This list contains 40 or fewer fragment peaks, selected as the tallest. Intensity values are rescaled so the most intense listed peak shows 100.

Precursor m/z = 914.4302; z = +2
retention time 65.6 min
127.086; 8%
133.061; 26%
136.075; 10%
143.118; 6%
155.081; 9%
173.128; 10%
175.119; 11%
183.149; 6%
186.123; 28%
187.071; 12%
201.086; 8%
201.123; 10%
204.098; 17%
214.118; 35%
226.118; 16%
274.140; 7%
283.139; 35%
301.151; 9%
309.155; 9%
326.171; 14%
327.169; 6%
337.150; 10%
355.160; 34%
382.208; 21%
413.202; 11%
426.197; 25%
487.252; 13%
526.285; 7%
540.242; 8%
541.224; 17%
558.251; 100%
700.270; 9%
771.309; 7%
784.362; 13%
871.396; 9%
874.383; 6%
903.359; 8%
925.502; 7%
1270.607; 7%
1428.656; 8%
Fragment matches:
| m/z | ion |
|---|---|
| 133.061 | y1 +N |
| 204.098 | y2 +A |
| 558.251 | y6 |
| 903.359 | y9 +GC(cam)Q |
| 1428.656 | y14 |
| 214.118 | b2 +NV |
| 301.151 | b3 +S |
| 487.252 | b5 +VS |
| 925.502 | b9 |
| 1270.607 | b12 +GC(cam)Q |
| 187.071 | y2-17 |
| 540.242 | y6-18 |
| 541.224 | y6-17 |
| 283.139 | b3-18 |
| 382.208 | b4-18 |
| 186.123 | a2 |
| 127.086 | PG-28 internal |
| 155.081 | PG internal |
| 201.086 | AE internal |
| 226.118 | QP internal |
| 274.140 | SVS internal |
| 326.171 | PID internal |
| 355.160 | PGAE internal |
| 413.202 | SPID internal |
| 426.197 | PGAEA internal |
Potential peptides:
1) NVSVSPIDIGC(cam)QPGAEAN (90%)
Molecular formula: C75H122N22O29S | Explained intensity: 79% | Cleavages seen: 8 of 17 | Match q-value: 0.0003 | Protein: Keratin, type I cuticular Ha8 (KRT38, O76015) | Location: 22-39 | Protein's organism: Homo sapiens | Measured neutral mass: 1826.846 Da | Peptide ends: one end was not made by the enzyme

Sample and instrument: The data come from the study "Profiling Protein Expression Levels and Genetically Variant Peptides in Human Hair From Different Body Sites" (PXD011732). Sampled organism(s): Homo sapiens. Protein cleavage by trypsin. The fragmentation method was HCD, and the measurements were made on Q Exactive.